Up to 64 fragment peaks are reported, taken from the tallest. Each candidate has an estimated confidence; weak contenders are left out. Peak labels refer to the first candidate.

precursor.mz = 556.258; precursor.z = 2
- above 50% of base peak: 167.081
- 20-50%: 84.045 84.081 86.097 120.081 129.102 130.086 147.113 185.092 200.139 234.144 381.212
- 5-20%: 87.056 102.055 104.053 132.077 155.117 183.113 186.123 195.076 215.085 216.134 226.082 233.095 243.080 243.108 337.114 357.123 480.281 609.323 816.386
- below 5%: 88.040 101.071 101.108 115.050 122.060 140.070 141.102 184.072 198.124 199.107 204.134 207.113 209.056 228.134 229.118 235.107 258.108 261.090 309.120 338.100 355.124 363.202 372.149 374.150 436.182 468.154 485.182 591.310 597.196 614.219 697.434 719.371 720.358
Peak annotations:
147.113 → y1 +K
234.144 → y2 +S
381.212 → y3 +F
480.281 → y4 +V
609.323 → y5 +E
261.090 → b2 +EM
129.102 → y1-H2O
130.086 → y1-NH3
216.134 → y2-H2O
363.202 → y3-H2O
591.310 → y5-H2O
719.371 → y6-H2O
720.358 → y6-NH3
243.080 → b2-H2O
357.123 → b3-H2O
485.182 → b4-H2O
614.219 → b5-H2O
102.055 → a1
233.095 → a2
372.149 → int(NQE)
374.150 → int(MNQ)
84.045 → imm(E-H2O)
84.081 → imm(K-NH3)
87.056 → imm(N)
101.071 → imm(Q)
101.108 → imm(K)
104.053 → imm(M)
120.081 → imm(F)
Interpretation: EMNQEVFSK (almost certain, 99%)
Modified residues: none; Explained intensity: 54%; Cleavages seen: 6 of 8; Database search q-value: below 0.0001; Precursor neutral mass: 1110.501 Da; Residues whose order the peaks leave open: E1-M2, N3-Q4

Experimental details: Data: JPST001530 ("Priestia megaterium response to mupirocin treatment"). The sample was sourced from Priestia megaterium NBRC 15308 = ATCC 14581. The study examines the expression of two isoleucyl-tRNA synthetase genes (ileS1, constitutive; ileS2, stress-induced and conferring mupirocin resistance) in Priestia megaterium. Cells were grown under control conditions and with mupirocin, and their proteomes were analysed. Experimental condition: strain: NBRC 15308 (ATCC 14581). Proteolysis: trypsin. Measured on Q Exactive.